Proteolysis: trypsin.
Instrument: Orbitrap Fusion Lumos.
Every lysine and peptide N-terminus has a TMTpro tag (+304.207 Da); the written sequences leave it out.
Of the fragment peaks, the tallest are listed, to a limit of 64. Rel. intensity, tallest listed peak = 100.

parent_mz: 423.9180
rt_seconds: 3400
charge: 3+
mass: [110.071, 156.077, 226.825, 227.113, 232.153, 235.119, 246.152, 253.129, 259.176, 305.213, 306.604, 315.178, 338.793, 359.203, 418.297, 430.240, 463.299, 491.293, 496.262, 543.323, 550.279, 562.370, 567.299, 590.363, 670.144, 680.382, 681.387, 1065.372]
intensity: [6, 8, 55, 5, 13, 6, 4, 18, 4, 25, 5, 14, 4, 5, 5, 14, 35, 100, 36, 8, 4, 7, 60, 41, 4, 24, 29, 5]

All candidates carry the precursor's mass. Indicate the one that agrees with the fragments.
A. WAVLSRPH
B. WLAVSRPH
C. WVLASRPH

Candidate C.

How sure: 99%
Peak labels:
m/z 491.29: b1
m/z 567.30: y5
m/z 590.36: b2
m/z 496.26: y4
m/z 463.30: a1
m/z 305.21: whole tag
m/z 680.38: y6
m/z 253.13: y2
m/z 315.18: int(ASR)
m/z 156.08: y1
m/z 562.37: a2
m/z 110.07: immonium H
m/z 235.12: y2-H2O